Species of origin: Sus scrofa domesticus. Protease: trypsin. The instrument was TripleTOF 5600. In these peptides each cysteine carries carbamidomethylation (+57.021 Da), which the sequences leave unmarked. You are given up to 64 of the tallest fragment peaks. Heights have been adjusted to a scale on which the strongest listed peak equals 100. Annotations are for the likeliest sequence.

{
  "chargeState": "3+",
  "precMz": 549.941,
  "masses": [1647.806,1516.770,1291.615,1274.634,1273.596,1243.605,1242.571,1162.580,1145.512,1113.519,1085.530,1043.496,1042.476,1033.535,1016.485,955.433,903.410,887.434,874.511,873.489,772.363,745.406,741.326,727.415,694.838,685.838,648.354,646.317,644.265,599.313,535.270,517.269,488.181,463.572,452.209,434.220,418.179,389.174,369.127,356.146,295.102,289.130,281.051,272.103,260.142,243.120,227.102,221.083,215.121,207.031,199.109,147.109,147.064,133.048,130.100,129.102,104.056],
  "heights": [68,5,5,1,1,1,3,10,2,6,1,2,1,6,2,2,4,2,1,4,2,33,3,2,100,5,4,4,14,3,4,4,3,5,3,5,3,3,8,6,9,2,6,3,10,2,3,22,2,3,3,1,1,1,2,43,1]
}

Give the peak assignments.
434.220 y4; 535.270 y5 +T; 648.354 y6 +L; 745.406 y7 +P; 873.489 y8 +K; 1033.535 y9 +C; 517.269 y9++; 1162.580 y10 +E; 1291.615 y11 +E; 646.317 y11++; 694.838 y12++ +P; 1516.770 y13 +K; 260.142 b2 +MK; 903.410 b7; 452.209 b7++; 129.102 y1-H2O; 1273.596 y11-H2O; 685.838 y12-H2O++; 243.120 b2-NH3; 1647.806 parent; 227.102 int(PE); 289.130 int(CK); 356.146 int(PEE); 644.265 int(PEECK); 741.326 int(PEECKP); 104.056 immonium M

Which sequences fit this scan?
MKPEECKPLTSAEK
ID confidence: 99%

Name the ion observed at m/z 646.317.
m/z 646.317, ion y11++, the last 11 residues (EECKPLTSAEK), charge 2+.